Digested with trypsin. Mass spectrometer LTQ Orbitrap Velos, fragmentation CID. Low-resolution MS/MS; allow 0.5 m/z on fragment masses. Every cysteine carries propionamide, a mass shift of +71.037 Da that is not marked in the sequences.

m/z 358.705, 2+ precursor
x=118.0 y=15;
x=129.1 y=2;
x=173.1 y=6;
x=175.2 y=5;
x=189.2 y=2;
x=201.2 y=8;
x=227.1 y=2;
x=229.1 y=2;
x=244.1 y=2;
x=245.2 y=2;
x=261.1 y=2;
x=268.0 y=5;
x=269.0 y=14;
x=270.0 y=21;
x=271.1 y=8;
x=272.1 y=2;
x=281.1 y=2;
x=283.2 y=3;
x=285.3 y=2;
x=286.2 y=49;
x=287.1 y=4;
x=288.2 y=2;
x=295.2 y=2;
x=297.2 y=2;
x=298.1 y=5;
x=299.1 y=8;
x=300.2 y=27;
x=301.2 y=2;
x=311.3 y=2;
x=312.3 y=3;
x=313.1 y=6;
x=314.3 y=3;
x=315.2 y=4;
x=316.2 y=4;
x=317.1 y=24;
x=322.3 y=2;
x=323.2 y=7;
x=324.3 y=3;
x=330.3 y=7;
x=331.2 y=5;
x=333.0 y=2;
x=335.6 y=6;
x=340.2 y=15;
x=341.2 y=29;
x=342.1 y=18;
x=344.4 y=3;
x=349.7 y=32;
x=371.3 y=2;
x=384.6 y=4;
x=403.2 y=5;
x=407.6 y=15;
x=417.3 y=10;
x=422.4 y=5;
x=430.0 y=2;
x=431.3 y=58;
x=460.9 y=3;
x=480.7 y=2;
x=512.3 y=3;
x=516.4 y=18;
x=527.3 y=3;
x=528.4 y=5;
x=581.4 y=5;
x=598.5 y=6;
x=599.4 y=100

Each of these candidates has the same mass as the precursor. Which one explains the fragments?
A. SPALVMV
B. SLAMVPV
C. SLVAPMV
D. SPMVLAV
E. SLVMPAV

E. Matched ions (b and y): 3 for A, 7 for B, 7 for C, 5 for D and 10 for E.

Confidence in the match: 0.99
Assignments: 118.0 y1+ | 173.1 a2+ | 189.2 y2+ | 201.2 b2+ | 286.2 y3+ | 300.2 b3+ | 349.7 precursor-H2O++ | 417.3 y4+ | 431.3 b4+ | 516.4 y5+ | 528.4 b5+ | 581.4 b6-H2O+ | 599.4 b6+